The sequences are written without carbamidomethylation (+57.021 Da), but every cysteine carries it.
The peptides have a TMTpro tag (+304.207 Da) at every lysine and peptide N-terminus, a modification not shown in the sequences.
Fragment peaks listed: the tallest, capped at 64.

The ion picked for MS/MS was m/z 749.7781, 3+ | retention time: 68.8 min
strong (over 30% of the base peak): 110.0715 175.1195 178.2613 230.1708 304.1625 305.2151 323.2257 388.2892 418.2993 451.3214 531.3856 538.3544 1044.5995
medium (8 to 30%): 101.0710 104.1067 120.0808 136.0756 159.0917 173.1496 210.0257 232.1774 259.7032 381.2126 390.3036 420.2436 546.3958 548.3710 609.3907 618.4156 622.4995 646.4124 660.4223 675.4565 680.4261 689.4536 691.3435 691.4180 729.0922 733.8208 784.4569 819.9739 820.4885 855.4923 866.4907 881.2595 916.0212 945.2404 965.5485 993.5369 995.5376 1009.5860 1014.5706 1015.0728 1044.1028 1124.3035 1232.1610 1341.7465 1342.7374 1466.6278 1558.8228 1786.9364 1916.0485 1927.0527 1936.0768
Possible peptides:
  LLSAMKEDAAASK, probability 99%
Modified residues: only the fixed ones
Mass error: -0.1 ppm
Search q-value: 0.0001
Taxon: Mus musculus
Order not shown by the fragments: D8-A9
Identified fragments: {"y1": 451.3214, "y2": 538.3544, "y3": 609.3907, "y4": 680.4261, "y6": 866.4907, "y7": 995.5376, "b1": 418.2993, "b2": 531.3856, "b3": 618.4156, "b4": 689.4536, "b5": 820.4885, "b7++": 691.4180, "b9++": 784.4569, "b10++": 819.9739, "b11++": 855.4923, "a1": 390.3036, "cleaved tag": 305.2151}

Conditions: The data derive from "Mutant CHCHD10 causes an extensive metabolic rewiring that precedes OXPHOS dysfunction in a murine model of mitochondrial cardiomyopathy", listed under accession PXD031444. The sample comes from Mus musculus. The sample: material: heart. Proteins were subjected to digestion with trypsin. Spectra from Orbitrap Fusion Lumos, fragmentation method HCD.